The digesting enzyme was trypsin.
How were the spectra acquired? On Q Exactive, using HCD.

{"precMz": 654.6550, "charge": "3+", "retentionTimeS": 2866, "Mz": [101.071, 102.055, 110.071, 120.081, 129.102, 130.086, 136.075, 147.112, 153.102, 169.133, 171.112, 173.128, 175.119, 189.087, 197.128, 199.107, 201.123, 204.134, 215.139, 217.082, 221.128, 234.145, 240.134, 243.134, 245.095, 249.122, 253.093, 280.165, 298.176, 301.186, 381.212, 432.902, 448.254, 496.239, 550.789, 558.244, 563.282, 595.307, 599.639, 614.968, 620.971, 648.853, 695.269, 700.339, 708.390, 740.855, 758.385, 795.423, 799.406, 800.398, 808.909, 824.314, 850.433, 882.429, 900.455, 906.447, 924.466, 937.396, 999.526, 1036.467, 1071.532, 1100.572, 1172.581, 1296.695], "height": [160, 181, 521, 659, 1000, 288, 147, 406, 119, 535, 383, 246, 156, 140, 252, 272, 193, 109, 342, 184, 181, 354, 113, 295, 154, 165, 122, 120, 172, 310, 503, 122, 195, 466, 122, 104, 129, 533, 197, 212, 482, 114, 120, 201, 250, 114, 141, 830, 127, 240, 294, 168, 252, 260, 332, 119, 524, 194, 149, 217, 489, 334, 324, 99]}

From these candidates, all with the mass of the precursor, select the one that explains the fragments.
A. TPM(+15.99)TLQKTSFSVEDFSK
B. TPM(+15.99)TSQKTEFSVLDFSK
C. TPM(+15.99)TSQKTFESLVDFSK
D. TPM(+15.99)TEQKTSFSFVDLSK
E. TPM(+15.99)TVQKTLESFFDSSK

C
b and y ions matched in the spectrum: 8 for A, 12 for B, 14 for C, 8 for D and 6 for E.

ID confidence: 99%
Interpreted peaks:
129.102 → y1-H2O
795.423 → y7
120.081 → Imm-F
595.307 → y5
924.466 → y8
381.212 → y3
1071.532 → y9
620.971 → y16³⁺
496.239 → y4
147.112 → y1
171.112 → a2
234.145 → y2
1172.581 → y10
808.909 → y14²⁺
130.086 → y1-NH3
199.107 → b2
882.429 → y15²⁺
850.433 → y15-CH4SO²⁺
708.390 → y6
173.128 → int(SL-CO)
800.398 → y14-NH3²⁺
201.123 → int(SL)
217.082 → int(ES)
102.055 → Imm-E
221.128 → int(TF-CO)
249.122 → int(TF)
101.071 → Imm-Q
245.095 → int(PM(+15.99))
758.385 → y13²⁺
189.087 → int(TS)
906.447 → y8-H2O